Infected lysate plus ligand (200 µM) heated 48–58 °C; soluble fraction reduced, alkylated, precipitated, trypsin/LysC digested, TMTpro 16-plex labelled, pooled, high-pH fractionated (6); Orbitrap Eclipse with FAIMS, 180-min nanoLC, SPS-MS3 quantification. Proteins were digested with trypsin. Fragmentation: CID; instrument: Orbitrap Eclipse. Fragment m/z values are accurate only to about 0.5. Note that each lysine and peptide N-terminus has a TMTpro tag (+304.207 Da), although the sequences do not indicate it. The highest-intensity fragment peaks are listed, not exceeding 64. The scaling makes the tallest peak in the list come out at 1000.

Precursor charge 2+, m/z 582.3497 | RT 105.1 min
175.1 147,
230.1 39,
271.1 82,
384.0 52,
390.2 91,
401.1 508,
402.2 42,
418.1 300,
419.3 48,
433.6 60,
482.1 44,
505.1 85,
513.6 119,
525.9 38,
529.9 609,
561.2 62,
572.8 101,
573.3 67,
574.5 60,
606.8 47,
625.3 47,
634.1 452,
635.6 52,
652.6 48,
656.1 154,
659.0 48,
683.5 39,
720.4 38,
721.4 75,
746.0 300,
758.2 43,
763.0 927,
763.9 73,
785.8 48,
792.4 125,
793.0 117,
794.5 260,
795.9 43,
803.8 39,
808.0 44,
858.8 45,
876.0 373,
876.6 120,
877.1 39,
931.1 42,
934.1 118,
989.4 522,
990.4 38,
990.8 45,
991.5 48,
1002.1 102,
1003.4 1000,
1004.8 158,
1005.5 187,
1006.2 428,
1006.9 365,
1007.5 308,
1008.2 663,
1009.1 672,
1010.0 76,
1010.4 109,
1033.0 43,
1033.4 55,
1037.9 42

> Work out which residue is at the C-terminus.
Arginine (R)

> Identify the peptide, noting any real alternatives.
* LSEELLR: 98%

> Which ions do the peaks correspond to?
{"763.0": "b4", "529.9": "y4", "989.4": "b6", "401.1": "y3", "634.1": "b3", "876.0": "b5", "418.1": "b1", "746.0": "y6", "175.1": "y1", "390.2": "a1", "505.1": "b2", "763.9": "b4 13C", "573.3": "precursor-H2O²⁺", "384.0": "y3-NH3", "659.0": "y5", "402.2": "y3 13C", "990.4": "b6 13C"}

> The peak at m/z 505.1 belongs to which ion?
m/z 505.1: b2, the first 2 residues (LS), charge 1+.

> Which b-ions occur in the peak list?
b1, b2, b3, b4, b5 and b6.

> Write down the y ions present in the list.
y1, y3, y4, y5 and y6.